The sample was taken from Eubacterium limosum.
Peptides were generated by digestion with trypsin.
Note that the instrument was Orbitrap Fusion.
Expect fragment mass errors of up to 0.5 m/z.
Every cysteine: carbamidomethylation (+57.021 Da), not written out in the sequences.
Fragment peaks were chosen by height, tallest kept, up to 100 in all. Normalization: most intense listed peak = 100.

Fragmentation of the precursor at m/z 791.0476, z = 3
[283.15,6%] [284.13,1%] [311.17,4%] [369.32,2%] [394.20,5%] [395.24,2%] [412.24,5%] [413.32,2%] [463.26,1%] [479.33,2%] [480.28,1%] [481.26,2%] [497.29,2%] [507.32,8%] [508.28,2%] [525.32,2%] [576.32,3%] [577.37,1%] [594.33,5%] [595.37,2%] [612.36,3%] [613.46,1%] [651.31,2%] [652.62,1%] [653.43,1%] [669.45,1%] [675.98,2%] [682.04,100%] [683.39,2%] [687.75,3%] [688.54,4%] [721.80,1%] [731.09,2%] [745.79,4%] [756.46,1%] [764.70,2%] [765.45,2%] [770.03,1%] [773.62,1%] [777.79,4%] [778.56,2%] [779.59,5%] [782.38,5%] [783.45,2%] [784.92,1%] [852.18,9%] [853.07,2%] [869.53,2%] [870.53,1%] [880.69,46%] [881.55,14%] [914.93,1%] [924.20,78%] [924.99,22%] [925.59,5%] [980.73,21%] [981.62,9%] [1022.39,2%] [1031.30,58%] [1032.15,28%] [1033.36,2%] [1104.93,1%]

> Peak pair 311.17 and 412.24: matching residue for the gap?
The step is 101.07; threonine (T) has residue mass 101.05 and matches it.

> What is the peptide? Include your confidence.
YFTISGMPVASGQYWNSLHGR (confidence 99%)

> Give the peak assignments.
924.20 [y_17++] | 1031.30 [y_19++] | 880.69 [y_16++] | 980.73 [y_18++] | 852.18 [y_15++] | 507.32 [b_4-H2O] | 283.15 [a_2] | 412.24 [b_3] | 394.20 [b_3-H2O] | 782.38 [b_7-H2O] | 594.33 [b_5-H2O] | 311.17 [b_2] | 688.54 [y_12++] | 612.36 [b_5] | 508.28 [b_4-H2O isotope] | 525.32 [b_4] | 683.39 [y_6] | 595.37 [b_5-H2O isotope] | 395.24 [b_3-H2O isotope] | 413.32 [b_3 isotope] | 783.45 [b_7-H2O isotope] | 613.46 [b_5 isotope]

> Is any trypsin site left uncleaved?
No missed sites.

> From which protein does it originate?
Flavodoxin family protein (B2M23_09710, A0AAC9QUH4), residues 134 to 154.